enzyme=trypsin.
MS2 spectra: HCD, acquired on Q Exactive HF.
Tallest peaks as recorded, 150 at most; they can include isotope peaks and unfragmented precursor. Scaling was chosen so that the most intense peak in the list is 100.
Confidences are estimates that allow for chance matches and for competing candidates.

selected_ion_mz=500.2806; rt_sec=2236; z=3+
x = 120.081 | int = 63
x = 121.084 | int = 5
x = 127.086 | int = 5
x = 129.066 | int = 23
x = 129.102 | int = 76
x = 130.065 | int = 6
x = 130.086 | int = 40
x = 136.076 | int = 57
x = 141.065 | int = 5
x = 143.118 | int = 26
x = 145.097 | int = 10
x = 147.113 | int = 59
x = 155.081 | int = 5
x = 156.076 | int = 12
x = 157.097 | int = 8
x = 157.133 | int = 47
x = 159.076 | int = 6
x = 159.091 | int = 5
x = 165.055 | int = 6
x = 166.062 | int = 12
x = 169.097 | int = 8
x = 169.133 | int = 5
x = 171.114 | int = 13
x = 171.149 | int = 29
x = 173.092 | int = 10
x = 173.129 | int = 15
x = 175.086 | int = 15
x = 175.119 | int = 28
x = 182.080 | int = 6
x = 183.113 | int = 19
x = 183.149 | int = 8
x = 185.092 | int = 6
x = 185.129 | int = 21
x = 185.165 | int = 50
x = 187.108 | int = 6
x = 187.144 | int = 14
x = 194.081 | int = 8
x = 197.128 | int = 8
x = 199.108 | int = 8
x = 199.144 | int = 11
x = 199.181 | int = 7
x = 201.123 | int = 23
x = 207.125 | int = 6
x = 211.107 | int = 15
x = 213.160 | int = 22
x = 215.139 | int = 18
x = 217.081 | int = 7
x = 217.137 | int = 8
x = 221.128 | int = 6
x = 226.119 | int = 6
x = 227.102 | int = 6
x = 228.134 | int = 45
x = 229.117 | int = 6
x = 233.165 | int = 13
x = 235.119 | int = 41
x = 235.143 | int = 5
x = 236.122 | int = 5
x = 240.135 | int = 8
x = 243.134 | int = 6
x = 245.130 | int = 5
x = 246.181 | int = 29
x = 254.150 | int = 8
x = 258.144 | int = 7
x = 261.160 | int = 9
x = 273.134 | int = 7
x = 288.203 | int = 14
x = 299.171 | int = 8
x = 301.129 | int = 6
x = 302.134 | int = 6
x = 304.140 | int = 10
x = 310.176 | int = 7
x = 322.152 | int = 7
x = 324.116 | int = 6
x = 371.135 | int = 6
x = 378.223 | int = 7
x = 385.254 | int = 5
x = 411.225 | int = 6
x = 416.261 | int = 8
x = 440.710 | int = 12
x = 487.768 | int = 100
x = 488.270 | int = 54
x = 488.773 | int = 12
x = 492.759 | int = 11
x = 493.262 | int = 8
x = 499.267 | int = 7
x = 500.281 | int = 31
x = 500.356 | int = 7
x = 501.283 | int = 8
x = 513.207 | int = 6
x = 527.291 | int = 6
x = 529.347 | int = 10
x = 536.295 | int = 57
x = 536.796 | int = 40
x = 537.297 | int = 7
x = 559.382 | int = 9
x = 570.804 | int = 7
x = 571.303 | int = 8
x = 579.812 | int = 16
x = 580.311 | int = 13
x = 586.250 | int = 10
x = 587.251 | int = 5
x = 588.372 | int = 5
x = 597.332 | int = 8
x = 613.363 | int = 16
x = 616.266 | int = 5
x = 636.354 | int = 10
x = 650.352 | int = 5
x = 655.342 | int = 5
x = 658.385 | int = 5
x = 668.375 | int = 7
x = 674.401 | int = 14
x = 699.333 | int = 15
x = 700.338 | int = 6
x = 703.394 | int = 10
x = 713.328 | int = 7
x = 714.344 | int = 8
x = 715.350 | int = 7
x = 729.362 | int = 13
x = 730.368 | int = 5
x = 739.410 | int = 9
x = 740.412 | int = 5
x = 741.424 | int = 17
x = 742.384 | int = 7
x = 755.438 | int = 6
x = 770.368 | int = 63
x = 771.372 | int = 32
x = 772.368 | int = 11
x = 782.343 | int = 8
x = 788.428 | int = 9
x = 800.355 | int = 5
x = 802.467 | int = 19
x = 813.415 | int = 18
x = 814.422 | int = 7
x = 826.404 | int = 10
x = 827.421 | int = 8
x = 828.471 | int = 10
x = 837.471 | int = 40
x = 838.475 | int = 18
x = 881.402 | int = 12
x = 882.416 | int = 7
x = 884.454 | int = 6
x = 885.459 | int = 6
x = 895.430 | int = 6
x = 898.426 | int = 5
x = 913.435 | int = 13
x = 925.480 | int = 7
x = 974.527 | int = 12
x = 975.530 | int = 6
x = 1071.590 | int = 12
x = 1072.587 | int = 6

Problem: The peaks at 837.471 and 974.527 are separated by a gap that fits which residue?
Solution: The difference is 137.056, which corresponds to histidine (H), residue mass 137.059.

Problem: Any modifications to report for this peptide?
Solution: No reportable modification.

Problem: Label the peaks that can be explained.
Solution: 147.11 -> y1 +K, 246.18 -> y2 +V, 559.38 -> y5 +SLL, 674.40 -> y6 +D, 837.47 -> y7 +Y, 974.53 -> y8 +H, 487.77 -> y8(2+), 1071.59 -> y9 +P, 536.30 -> y9(2+), 579.81 -> y10(2+) +S, 636.35 -> y11(2+) +I, 129.07 -> b2 +GA, 228.13 -> b3 +V, 129.10 -> y1-18, 130.09 -> y1-17, 527.29 -> y9-18(2+), 570.80 -> y10-18(2+), 571.30 -> y10-17(2+), 500.28 -> parent(3+), 304.14 -> SPH-18 internal, 322.15 -> SPH internal, 513.21 -> PHYD internal, 713.33 -> PHYDSL internal, 136.08 -> immonium Y, 488.27 -> y8(2+) iso1, 488.77 -> y8(2+) iso2, 536.80 -> y9(2+) iso1, 537.30 -> y9(2+) iso2, 580.31 -> y10(2+) iso1, 838.48 -> y7 iso1, 975.53 -> y8 iso1, 1072.59 -> y9 iso1

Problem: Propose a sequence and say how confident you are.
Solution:
- GAVISPHYDSLLVK (99%)

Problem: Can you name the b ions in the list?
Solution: b2 and b3.